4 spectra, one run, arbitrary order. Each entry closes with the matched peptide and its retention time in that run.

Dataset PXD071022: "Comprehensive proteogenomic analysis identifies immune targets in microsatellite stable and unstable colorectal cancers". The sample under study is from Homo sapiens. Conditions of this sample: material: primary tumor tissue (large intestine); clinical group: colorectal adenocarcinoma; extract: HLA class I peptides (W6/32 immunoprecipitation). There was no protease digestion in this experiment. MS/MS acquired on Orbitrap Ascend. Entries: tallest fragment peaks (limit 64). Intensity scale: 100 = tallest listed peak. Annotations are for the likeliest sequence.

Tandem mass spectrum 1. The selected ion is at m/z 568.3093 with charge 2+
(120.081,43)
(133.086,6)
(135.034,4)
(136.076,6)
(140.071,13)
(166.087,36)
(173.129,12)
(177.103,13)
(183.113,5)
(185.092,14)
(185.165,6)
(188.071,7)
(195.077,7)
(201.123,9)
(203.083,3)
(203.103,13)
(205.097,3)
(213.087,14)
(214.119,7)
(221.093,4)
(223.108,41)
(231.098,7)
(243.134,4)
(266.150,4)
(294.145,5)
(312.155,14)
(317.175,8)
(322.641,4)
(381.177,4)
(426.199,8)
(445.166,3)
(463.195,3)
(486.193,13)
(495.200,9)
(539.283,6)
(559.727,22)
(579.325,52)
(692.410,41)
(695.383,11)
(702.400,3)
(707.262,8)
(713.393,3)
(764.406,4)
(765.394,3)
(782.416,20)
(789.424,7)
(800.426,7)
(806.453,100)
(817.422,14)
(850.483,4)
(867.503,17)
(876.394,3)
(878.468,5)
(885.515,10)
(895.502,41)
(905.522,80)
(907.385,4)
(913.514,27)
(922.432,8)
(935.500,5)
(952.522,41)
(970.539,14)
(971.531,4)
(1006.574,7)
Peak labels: 166.087 y1, 223.108 y2, 579.325 y5, 692.410 y6, 806.453 y7, 905.522 y8, 1006.574 y9, 231.098 b2, 713.393 b6, 800.426 b7, 913.514 b8, 970.539 b9, 205.097 y2-18, 789.424 y7-17, 213.087 b2-18, 312.155 b3-18, 426.199 b4-18, 539.283 b5-18, 695.383 b6-18, 782.416 b7-18, 895.502 b8-18, 952.522 b9-18, 203.103 a2, 885.515 a8, 173.129 internal-TV-28, 183.113 internal-TV-18, 201.123 internal-TV, 214.119 internal-VN, 120.081 imm(F)
Top hit: ETVNLRSLGF
Certainty: confident, 99%
RT: 97.6 min

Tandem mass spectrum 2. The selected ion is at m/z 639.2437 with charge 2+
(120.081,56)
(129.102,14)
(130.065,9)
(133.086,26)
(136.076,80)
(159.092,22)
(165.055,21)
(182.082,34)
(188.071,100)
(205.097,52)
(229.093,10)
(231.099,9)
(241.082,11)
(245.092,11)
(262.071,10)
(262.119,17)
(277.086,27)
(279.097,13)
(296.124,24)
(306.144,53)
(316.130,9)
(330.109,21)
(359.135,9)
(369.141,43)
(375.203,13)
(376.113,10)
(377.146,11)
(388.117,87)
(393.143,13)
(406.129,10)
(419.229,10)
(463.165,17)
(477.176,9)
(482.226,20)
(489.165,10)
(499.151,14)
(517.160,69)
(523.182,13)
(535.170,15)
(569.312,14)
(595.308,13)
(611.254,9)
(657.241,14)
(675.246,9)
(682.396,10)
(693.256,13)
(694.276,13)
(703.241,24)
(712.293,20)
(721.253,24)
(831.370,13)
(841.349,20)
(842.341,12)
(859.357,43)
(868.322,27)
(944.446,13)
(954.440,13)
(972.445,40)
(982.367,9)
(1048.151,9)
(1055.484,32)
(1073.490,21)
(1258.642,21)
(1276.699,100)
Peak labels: 182.082 y1, 296.124 y2, 406.129 b3, 535.170 b4, 721.253 b5, 868.322 b6, 982.367 b7, 279.097 y2-17, 393.143 y3-17, 241.082 b2-18, 388.117 b3-18, 517.160 b4-18, 703.241 b5-18, 231.099 a2, 693.256 a5, 463.165 internal-M[+15.9949]EW, 120.081 imm(F), 136.076 imm(Y), 159.092 imm(W)
Top hit: EEM[+15.9949]EWFNNY
Certainty: confident, 99%
Probably mixed in: ETHTNEFITW (2+), giving 205.097 y1, 306.144 y2, 419.229 y3, 712.293 b6, 859.357 b7, 972.445 b8, 1073.490 b9
RT: 89.7 min

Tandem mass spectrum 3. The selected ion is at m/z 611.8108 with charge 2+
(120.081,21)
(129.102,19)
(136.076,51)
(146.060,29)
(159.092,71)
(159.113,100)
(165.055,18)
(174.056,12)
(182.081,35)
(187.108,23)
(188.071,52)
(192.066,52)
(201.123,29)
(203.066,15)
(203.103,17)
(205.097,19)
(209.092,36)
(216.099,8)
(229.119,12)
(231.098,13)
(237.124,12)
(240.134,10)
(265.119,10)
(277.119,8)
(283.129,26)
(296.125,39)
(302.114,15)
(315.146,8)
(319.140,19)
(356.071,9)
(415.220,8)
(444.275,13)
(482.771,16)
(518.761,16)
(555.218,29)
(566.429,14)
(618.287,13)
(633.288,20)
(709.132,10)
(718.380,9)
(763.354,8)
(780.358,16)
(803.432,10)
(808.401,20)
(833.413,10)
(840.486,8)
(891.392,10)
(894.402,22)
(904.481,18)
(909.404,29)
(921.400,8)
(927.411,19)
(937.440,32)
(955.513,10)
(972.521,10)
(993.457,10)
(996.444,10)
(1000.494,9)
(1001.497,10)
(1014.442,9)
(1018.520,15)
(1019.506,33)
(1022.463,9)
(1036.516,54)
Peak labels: 205.097 y1, 319.140 y2, 808.401 y6, 937.440 y7, 1036.516 y8, 518.761 y8^2, 187.108 b2, 415.220 b4, 803.432 b7, 904.481 b8, 1018.520 b9, 302.114 y2-17, 972.521 y8-64, 840.486 b8-64, 1001.497 b9-17, 159.113 a2, 159.092 imm(W)
Top hit: SVVEKM[+15.9949]LTNW
Certainty: confident, 99%
RT: 72.2 min

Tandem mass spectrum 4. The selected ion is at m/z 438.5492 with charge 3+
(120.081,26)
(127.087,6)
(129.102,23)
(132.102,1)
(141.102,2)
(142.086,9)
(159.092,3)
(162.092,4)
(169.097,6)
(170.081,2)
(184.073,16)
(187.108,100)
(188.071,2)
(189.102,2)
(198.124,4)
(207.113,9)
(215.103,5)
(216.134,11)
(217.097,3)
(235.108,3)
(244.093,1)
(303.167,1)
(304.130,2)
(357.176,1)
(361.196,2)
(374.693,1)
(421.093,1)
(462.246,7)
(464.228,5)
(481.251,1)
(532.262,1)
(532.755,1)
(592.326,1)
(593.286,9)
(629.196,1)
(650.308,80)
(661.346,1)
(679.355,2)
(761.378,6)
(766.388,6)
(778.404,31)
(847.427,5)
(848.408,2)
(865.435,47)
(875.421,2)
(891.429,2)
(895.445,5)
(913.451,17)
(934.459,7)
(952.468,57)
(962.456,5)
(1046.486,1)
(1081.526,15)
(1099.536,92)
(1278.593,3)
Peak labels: 361.196 y2, 462.246 y3, 593.286 y4, 650.308 y5, 778.404 y6, 865.435 y7, 952.468 y8, 1099.536 y9, 215.103 b2, 761.378 y6-17, 847.427 y7-18, 848.408 y7-17, 934.459 y8-18, 1081.526 y9-18, 187.108 a2, 198.124 internal-SK-18, 207.113 internal-FS-28, 216.134 internal-SK, 217.097 internal-FS-18, 235.108 internal-FS, 303.167 internal-SSK, 120.081 imm(F), 159.092 imm(W)
Top hit: DVFSSKGMTRW
Certainty: confident, 99%
RT: 76.2 min